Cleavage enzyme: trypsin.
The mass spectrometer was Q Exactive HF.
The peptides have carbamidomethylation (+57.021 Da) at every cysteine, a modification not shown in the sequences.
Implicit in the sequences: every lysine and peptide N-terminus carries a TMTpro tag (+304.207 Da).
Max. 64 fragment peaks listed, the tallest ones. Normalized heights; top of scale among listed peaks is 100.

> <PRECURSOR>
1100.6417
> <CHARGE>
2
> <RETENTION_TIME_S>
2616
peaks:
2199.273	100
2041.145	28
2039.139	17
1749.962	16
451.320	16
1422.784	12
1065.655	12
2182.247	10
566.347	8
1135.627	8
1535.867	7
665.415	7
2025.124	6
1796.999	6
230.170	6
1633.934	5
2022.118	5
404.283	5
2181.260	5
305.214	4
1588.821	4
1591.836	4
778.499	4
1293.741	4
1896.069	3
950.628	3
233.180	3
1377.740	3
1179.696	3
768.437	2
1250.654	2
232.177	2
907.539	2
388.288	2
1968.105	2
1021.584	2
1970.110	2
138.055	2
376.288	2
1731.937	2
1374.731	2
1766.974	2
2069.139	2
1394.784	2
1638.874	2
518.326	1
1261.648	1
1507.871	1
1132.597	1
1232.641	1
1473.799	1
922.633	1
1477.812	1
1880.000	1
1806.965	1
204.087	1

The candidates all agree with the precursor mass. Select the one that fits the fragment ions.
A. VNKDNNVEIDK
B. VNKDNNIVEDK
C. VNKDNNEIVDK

C = VNKDNNEIVDK. For the b and y ions, the match counts are 14 for A, 14 for B and 19 for C.

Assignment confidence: 99%
Annotated peaks: y1+ at 451.320, y2+ at 566.347, y3+ at 665.415, y4+ at 778.499, y5+ at 907.539, y6+ at 1021.584, y7+ at 1135.627, y8+ at 1250.654, y10+ at 1796.999, b1+ at 404.283, b2+ at 518.326, b3+ at 950.628, b4+ at 1065.655, b5+ at 1179.696, b6+ at 1293.741, b7+ at 1422.784, b8+ at 1535.867, b8++ at 768.437, b10+ at 1749.962, y8-H2O+ at 1232.641, b10-H2O+ at 1731.937, a1+ at 376.288, a3+ at 922.633, a7+ at 1394.784, a8+ at 1507.871, whole tag at 305.214